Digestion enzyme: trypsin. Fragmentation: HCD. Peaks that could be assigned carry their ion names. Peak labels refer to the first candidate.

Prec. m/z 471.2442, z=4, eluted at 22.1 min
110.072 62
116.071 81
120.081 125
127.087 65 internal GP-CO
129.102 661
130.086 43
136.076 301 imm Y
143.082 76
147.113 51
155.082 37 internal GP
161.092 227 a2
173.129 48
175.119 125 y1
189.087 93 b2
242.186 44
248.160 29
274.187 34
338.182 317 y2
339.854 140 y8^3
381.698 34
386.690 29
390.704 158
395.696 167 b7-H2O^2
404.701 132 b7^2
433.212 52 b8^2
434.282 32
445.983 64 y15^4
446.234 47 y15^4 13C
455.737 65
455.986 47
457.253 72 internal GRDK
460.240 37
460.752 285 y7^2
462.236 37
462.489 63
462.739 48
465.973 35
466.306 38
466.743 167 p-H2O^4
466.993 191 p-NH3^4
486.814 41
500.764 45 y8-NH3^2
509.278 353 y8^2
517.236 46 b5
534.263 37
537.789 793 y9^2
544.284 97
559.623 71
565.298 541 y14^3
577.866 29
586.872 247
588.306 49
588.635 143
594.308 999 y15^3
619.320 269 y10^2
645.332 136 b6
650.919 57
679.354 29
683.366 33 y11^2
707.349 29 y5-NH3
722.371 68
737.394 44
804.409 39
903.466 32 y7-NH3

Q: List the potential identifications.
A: TSGRDKYGPPVRTEYR
Conf.: firm